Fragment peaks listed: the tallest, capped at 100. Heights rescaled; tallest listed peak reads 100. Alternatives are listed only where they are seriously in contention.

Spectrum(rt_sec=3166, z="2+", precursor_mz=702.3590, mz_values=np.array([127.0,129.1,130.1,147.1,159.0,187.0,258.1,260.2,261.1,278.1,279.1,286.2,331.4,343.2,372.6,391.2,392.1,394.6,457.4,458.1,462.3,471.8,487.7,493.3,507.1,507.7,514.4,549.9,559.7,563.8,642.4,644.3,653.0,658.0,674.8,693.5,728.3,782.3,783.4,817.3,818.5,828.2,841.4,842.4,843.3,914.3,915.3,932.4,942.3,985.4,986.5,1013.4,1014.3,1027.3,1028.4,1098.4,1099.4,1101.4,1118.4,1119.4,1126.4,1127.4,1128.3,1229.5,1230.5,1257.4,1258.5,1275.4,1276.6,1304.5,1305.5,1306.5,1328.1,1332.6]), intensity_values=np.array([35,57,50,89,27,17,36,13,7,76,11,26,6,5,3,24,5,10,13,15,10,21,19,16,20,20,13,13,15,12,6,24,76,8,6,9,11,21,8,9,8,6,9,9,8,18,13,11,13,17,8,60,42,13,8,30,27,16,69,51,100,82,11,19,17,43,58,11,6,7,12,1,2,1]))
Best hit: KEGGSQQKVADEK (70%); or none of these (30%)
Annotated peaks:
y1 147.1
y3 391.2
y4 462.3
y7 817.3
b2 258.1
b9^2+ 471.8
b10 1013.4
b12 1257.4
y1-H2O 129.1
y9-H2O^2+ or b10^2+ 507.7
prec-H2O^2+ 693.5
y3 iso1 392.1
b10 iso1 1014.3

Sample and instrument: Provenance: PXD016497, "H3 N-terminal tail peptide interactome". Species of origin: Xenopus laevis. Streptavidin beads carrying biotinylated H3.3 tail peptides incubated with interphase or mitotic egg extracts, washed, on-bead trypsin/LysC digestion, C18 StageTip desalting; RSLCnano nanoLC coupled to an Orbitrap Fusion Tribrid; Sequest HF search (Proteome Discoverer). Sample conditions: material: egg extract; extract: biotinylated H3.3 N-terminal tail peptide pull-down, streptavidin beads. Protease used: trypsin. The data were collected using HCD fragmentation. Fragment masses are of low resolution, good to about 0.5 m/z.